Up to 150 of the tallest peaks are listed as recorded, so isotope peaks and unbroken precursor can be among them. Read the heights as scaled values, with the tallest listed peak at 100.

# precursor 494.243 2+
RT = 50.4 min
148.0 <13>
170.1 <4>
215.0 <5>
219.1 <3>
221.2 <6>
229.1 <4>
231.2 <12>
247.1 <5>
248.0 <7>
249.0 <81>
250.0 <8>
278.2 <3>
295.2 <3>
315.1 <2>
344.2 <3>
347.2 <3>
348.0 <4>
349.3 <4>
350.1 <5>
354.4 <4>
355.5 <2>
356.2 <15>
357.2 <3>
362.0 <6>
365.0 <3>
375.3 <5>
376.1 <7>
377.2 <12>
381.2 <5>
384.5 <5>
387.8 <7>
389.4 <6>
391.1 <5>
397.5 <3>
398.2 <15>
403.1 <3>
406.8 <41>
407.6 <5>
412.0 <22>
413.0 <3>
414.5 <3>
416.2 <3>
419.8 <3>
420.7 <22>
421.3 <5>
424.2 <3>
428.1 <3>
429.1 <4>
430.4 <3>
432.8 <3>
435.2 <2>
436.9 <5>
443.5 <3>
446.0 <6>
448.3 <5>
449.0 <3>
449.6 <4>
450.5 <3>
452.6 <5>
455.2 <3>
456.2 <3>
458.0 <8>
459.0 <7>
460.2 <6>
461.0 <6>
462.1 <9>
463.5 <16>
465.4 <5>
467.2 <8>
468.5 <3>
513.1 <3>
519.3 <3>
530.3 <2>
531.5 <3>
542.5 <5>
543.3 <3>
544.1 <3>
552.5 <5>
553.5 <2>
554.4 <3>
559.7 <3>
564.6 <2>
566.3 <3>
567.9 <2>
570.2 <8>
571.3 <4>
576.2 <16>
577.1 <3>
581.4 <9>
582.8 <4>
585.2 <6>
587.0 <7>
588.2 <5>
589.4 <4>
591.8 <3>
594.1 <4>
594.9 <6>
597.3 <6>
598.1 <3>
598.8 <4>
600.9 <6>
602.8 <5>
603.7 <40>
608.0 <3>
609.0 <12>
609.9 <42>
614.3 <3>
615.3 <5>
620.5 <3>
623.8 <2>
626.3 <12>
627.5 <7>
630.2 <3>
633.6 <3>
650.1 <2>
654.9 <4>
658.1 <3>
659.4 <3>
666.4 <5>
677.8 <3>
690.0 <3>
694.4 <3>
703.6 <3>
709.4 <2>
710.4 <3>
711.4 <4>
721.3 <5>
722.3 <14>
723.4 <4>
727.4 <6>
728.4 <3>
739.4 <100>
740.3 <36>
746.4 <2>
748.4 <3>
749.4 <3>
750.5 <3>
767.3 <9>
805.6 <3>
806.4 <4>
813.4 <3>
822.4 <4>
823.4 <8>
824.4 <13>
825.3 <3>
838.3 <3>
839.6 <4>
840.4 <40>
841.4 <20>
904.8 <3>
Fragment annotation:
148.0,y1 +E
249.0,y2 +T
767.3,y6
824.4,y7 +G
626.3,b5
739.4,b6 +I
840.4,b7 +T
420.7,b7(2+)
721.3,b6-H2O
722.3,b6-NH3
823.4,b7-NH3
723.4,b6-NH3 isotope
740.3,b6 isotope
825.3,y7 isotope
841.4,b7 isotope
Likeliest peptide: YGKNYITE [0.99]
Modifications: none; Molecular formula: C45H66N10O15; Bonds covered: 5 of 7; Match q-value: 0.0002; Taxon: Schizosaccharomyces pombe

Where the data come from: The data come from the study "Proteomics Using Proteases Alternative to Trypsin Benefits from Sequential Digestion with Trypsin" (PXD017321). The sample was prepared from Schizosaccharomyces pombe OY26. Sample details: strain: oy26; material: whole cell lysate; extract: in-gel digest with GluC. The protease used was Glu-C. The instrument in this experiment was LTQ Orbitrap Elite; ions were fragmented by CID. Fragments were measured at unit resolution, so match them within 0.5 m/z.